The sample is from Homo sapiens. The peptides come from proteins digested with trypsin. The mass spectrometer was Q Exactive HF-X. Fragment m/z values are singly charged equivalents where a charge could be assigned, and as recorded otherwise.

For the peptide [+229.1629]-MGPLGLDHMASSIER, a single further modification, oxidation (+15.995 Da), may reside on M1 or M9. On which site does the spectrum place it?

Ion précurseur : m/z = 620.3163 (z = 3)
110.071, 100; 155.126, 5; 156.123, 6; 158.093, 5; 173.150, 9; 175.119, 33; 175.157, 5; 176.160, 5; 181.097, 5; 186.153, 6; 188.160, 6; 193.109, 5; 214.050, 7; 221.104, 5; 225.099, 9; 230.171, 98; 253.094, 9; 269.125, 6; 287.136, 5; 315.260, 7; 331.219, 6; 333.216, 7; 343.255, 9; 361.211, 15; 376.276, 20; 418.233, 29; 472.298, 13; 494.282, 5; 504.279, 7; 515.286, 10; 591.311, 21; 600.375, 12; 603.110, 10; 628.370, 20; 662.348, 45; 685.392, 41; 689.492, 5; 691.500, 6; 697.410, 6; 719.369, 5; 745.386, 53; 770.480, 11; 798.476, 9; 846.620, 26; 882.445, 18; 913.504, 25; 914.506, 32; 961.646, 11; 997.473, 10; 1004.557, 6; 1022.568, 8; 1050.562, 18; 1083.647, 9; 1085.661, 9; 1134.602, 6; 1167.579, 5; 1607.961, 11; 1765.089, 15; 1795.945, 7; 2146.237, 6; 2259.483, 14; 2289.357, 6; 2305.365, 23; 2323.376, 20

Looking at b2 at 418.233, b5 at 685.392 and b7 at 913.504, the match is with M9, not with M1. Site: M9. Peptide: [+229.1629]-MGPLGLDHM[+15.9949]ASSIER.

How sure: secure
Explained peaks: 175.119 = y1, 504.279 = y4, 591.311 = y5, 662.348 = y6, 361.211 = b1, 418.233 = b2, 515.286 = b3, 628.370 = b4, 685.392 = b5, 798.476 = b6, 913.504 = b7, 1050.562 = b8, 158.093 = y1-NH3, 287.136 = y2-NH3, 745.386 = y7-CH4SO, 882.445 = y8-CH4SO, 997.473 = y9-CH4SO, 1167.579 = y11-CH4SO, 333.216 = a1, 600.375 = a4, 770.480 = a6, 1022.568 = a8, 110.071 = H immonium, 230.171 = cleaved tag